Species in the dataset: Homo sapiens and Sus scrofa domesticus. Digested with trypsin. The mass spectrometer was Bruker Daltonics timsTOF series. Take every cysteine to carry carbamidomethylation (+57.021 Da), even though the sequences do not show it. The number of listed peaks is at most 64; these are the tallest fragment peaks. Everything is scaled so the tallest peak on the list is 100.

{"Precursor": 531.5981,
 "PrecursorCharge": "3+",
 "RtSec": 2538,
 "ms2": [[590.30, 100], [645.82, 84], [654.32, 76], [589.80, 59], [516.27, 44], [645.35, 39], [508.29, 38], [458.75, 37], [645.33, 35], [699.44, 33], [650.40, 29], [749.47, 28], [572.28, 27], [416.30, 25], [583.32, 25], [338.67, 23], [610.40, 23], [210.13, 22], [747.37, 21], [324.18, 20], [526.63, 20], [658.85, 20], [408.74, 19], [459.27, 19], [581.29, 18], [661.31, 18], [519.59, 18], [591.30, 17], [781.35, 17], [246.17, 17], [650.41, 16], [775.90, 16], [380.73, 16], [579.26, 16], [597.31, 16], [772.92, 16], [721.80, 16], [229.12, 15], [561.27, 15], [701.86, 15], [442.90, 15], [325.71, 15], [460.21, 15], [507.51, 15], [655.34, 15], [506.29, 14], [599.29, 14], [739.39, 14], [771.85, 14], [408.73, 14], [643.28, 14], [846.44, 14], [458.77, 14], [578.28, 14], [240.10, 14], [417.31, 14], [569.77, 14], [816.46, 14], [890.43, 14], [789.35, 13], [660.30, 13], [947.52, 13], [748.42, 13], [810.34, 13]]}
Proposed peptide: DGLEFDTGIHYIGR
Confidence: 0.90
Elemental formula: C71H105N19O23
Theoretical neutral mass: 1591.7631 Da
Bond coverage: 6 of 13
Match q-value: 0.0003
Neutral mass: 1591.772 Da
Peak assignments:
mz,ion
458.75,y8++
508.29,y4
516.27,y9++
581.29,y10-NH3++
589.80,y10++
645.33,y11-H2O++
645.35,y5
645.82,y11-NH3++
654.32,y11++
701.86,y12-H2O++